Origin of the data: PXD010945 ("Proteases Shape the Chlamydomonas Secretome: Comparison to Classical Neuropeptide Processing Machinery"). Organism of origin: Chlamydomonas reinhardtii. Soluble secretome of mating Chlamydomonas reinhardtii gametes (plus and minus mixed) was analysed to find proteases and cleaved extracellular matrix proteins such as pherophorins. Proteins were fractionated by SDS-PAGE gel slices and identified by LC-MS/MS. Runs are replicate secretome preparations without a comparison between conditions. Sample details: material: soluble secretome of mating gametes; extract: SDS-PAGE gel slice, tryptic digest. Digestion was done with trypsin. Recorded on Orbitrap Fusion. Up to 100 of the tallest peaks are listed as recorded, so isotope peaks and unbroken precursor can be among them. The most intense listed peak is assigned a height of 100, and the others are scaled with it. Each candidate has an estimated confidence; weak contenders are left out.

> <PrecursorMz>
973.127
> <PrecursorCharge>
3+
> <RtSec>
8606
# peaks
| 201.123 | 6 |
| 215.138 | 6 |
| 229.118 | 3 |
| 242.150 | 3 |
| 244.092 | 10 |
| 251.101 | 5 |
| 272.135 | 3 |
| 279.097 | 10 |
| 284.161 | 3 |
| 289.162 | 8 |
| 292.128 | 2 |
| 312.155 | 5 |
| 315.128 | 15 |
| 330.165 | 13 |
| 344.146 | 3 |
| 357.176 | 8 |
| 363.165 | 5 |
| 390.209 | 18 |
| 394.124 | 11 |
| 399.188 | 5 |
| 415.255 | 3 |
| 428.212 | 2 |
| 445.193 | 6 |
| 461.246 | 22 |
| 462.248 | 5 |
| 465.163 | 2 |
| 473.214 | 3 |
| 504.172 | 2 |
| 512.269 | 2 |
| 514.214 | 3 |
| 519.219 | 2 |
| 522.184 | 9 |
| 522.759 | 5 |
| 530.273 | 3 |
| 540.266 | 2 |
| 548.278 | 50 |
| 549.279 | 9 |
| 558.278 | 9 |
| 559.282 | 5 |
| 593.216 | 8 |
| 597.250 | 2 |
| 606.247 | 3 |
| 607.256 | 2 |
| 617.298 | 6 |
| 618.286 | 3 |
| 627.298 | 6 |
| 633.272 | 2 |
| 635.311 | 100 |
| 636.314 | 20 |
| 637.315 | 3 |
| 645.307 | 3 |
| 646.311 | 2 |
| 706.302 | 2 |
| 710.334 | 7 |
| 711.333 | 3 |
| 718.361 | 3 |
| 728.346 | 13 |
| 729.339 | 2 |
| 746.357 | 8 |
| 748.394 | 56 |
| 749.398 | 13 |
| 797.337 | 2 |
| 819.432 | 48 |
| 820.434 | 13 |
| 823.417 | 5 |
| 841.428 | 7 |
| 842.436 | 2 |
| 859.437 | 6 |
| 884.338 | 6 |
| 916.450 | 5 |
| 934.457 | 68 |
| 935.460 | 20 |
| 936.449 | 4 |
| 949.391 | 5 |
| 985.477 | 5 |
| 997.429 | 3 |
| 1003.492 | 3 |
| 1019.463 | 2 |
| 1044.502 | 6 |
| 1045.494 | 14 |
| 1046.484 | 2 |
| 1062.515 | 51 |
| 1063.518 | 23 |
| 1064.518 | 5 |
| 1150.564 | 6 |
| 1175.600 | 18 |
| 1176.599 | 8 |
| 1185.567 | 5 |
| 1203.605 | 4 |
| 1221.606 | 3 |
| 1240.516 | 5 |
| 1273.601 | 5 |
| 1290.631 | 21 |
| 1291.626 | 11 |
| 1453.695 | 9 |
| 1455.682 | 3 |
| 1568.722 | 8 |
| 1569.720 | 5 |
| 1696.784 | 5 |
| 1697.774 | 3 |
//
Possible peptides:
1. LTDLDSTLSGFAGADYDLQDALSSATNR (very high, 99%)
Modifications: none | Calculated monoisotopic mass: 2916.3625 Da | Intensity explained: 89% | Bonds covered: 22 of 27 | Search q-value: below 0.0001 | Source protein: PsbP C-terminal domain-containing protein (CHLRE_03g198850v5, A8IXV0) | Position in protein: 157-184 | Neutral mass: 2916.359 Da | Stretches of unproven order: L1-T2, L4-D5, S9-G10, G13-A14, N27-R28
Peak identities: 289.16 -> y2 | 390.21 -> y3 | 461.25 -> y4 | 548.28 -> y5 | 635.31 -> y6 | 748.39 -> y7 | 819.43 -> y8 | 934.46 -> y9 | 1062.52 -> y10 | 1175.60 -> y11 | 1290.63 -> y12 | 1453.70 -> y13 | 1568.72 -> y14 | 1696.78 -> y16 | 215.14 -> b2 | 330.17 -> b3 | 558.28 -> b5 | 645.31 -> b6 | 746.36 -> b7 | 859.44 -> b8 | 1003.49 -> b10 | 1150.56 -> b11 | 1221.61 -> b12 | 272.14 -> y2-NH3 | 530.27 -> y5-H2O | 617.30 -> y6-H2O | 618.29 -> y6-NH3 | 916.45 -> y9-H2O | 1044.50 -> y10-H2O | 1045.49 -> y10-NH3 | 522.76 -> y10-H2O(2+) | 1273.60 -> y12-NH3 | 312.16 -> b3-H2O | 540.27 -> b5-H2O | 627.30 -> b6-H2O | 728.35 -> b7-H2O | 841.43 -> b8-H2O | 985.48 -> b10-H2O | 718.36 -> a7 | 201.12 -> internal-LS | 229.12 -> internal-DL | 242.15 -> internal-LQ | 244.09 -> internal-QD | 251.10 -> internal-DY-CO | 279.10 -> internal-DY | 292.13 -> internal-SGF | 315.13 -> internal-QDA | 344.15 -> internal-DLD | 357.18 -> internal-DLQ | 363.17 -> internal-SGFA | 394.12 -> internal-DYD | 428.21 -> internal-LQDA | 445.19 -> internal-TDLD | 465.16 -> internal-ADYD | 462.25 -> y4 M+1 | 549.28 -> y5 M+1 | 559.28 -> b5 M+1 | 636.31 -> y6 M+1 | 637.32 -> y6 M+2 | 646.31 -> b6 M+1 | 749.40 -> y7 M+1 | 820.43 -> y8 M+1 | 842.44 -> b8-H2O M+1 | 935.46 -> y9 M+1 | 1063.52 -> y10 M+1 | 1064.52 -> y10 M+2 | 1176.60 -> y11 M+1 | 1291.63 -> y12 M+1 | 1569.72 -> y14 M+1 | 1697.77 -> y16 M+1